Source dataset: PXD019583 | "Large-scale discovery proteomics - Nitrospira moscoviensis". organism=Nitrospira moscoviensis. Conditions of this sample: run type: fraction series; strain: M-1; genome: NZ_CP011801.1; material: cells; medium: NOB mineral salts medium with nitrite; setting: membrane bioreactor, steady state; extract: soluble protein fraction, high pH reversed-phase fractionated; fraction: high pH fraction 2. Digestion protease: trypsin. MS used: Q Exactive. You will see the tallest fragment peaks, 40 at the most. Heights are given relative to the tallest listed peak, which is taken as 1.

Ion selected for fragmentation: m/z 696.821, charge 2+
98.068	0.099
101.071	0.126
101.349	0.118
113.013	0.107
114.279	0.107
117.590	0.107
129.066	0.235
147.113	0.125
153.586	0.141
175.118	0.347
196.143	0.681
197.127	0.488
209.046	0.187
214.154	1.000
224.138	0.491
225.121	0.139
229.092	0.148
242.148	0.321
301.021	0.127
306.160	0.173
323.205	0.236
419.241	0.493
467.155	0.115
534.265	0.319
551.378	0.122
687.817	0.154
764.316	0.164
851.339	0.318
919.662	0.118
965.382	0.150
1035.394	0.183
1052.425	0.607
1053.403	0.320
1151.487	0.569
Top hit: QIVSNSDDDLMR (firm, 99%)
Modified residues: none; Molecular formula: C55H93N17O23S; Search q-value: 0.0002; Precursor neutral mass: 1391.627 Da
Fragment ions: 101.071 a1 | 175.118 y1 | 214.154 a2 | 224.138 b2-H2O | 225.121 b2-NH3 | 242.148 b2 | 306.160 y2 | 323.205 b3-H2O | 419.241 y3 | 534.265 y4 | 687.817 precursor-H2O^2 | 764.316 y6 | 851.339 y7 | 965.382 y8 | 1035.394 y9-NH3 | 1052.425 y9 | 1151.487 y10